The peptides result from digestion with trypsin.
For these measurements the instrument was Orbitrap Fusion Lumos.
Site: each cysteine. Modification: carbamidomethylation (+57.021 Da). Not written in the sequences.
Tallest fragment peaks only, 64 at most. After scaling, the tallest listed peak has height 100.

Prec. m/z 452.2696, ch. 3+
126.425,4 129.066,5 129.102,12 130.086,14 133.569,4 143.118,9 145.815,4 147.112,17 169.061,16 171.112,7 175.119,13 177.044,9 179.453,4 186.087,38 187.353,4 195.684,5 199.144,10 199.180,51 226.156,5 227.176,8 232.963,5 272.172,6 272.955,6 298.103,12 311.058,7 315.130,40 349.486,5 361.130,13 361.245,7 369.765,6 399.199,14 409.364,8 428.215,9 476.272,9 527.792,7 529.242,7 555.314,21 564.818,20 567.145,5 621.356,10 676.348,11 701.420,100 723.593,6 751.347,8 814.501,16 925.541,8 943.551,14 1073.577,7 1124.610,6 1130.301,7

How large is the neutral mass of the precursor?
It is 1353.787 Da, since (m/z − 1.00728) × 3 gives that value.

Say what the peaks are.
147.112 y1 | 361.245 y3 | 476.272 y4 | 701.420 y6 | 814.501 y7 | 943.551 y8 | 564.818 y10++ | 621.356 y11++ | 227.176 b2 | 129.102 y1-H2O | 130.086 y1-NH3 | 925.541 y8-H2O | 527.792 y9-NH3++ | 199.180 a2 | 143.118 IG-CO internal | 171.112 IG internal | 186.087 GQ internal | 226.156 PK internal | 315.130 GQE internal | 428.215 IGQE internal | 555.314 PKDTI internal

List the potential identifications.
IIGQEIPKDTIK, firm

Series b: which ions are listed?
b2.

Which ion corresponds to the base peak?
That peak, m/z 701.420, is y6: the last 6 residues (PKDTIK), charge 1+.

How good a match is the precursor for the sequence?
The calculated m/z equals 452.2695; accordingly, the error equals +0.2 ppm.